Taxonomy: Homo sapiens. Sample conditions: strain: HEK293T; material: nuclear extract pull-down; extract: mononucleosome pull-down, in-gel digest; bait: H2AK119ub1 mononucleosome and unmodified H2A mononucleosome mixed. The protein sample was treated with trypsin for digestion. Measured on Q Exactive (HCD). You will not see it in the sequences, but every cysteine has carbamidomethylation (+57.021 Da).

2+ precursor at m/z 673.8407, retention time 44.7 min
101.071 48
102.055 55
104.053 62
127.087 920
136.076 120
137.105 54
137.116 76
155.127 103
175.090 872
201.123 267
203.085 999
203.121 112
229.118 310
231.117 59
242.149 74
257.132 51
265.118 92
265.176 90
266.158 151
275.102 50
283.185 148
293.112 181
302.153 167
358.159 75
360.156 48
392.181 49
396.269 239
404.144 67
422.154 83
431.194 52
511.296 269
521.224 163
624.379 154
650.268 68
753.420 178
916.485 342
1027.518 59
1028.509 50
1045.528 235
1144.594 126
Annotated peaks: 101.071 = immonium Q, 102.055 = immonium E, 104.053 = immonium M, 136.076 = immonium Y, 137.116 = y1-H2O, 155.127 = y1, 175.090 = a2, 201.123 = internal VE-CO, 203.085 = b2, 203.121 = internal MV-CO, 229.118 = internal VE, 231.117 = internal MV, 242.149 = internal LQ, 265.118 = internal EY-CO, 265.176 = y2-H2O, 266.158 = y2-NH3, 275.102 = internal EY-H2O, 283.185 = y2, 293.112 = internal EY, 302.153 = b3, 358.159 = internal EID, 360.156 = internal MVE, 392.181 = internal VEY, 396.269 = y3, 404.144 = internal EYE-H2O, 422.154 = internal EYE, 431.194 = b4, 511.296 = y4, 521.224 = internal VEYE, 624.379 = y5, 753.420 = y6, 916.485 = y7, 1027.518 = y8-H2O, 1028.509 = y8-NH3, 1045.528 = y8, 1144.594 = y9
Possible sequences:
1) AMVEYEIDLQK[Label:13C(6)15N(2)], confident, 99%
PTMs: a heavy SILAC label on K11 | Elemental formula: C53[13C]6H95N11[15N]2O20S | Monoisotopic mass: 1345.6679 Da | Precursor mass error: -0.8 ppm | Share of listed intensity explained: 85% | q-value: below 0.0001 | From protein: Poly [ADP-ribose] polymerase 1 (PARP1, P09874) | Observed mass: 1345.667 Da